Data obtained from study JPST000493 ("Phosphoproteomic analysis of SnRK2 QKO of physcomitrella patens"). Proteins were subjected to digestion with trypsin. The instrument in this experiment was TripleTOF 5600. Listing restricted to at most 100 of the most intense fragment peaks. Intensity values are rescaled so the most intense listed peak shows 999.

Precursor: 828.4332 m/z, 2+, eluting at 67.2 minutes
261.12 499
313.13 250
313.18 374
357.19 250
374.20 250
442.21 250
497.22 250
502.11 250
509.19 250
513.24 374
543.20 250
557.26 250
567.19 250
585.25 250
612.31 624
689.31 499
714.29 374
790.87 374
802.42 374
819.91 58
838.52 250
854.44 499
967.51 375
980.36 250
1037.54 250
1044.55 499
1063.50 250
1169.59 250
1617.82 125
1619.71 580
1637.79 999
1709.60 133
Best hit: NVNNAVEILSDILQN
Reliability: secure
PTMs: none
Calculated monoisotopic mass: 1654.8526 Da
Precursor error: -0.5 ppm
Share of listed intensity explained: 40%
Bond coverage: 8 of 14
Measured neutral mass: 1654.852 Da
Peak identities: y2 = 261.12; y3 = 374.20; y7 = 802.42; y9 = 1044.55; b4 = 442.21; b5 = 513.24; b6 = 612.31; b8 = 854.44; b9 = 967.51; b11 = 1169.59; b10-NH3 = 1037.54; parent-NH3^2 = 819.91